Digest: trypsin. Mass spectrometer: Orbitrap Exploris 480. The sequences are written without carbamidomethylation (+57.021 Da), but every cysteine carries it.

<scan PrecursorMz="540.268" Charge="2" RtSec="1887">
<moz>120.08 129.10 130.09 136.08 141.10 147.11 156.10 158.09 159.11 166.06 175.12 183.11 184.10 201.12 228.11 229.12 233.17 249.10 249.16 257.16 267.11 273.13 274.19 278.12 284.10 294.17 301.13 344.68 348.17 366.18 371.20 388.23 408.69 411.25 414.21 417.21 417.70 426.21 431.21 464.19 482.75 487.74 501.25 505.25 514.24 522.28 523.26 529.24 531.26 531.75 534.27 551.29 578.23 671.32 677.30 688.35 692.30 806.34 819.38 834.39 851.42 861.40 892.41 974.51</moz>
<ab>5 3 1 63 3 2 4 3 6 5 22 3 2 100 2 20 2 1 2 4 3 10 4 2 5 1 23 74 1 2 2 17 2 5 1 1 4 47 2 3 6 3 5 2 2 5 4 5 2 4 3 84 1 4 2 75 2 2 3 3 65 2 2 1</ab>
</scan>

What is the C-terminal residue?
Arginine [R].

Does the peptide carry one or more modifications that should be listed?
None to report.

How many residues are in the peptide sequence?
Peptide length = 8 residues.

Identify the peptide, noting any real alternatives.
#1 DIYHYNVR, probability 0.99

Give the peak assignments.
136.08 immonium Y | 158.09 y1-NH3 | 175.12 y1 | 201.12 a2 | 229.12 b2 | 257.16 y2-NH3 | 273.13 int(YH-CO) | 274.19 y2 | 278.12 int(YN) | 301.13 int(YH) | 344.68 y5(2+) | 371.20 y3-NH3 | 388.23 y3 | 414.21 int(IYH) | 417.70 y6-NH3(2+) | 426.21 y6(2+) | 464.19 int(YHY) | 482.75 y7(2+) | 501.25 a4 | 529.24 b4 | 531.26 precursor-H2O(2+) | 531.75 precursor-NH3(2+) | 534.27 y4-NH3 | 551.29 y4 | 578.23 int(YHYN) | 671.32 y5-NH3 | 688.35 y5 | 692.30 b5 | 806.34 b6 | 834.39 y6-NH3 | 851.42 y6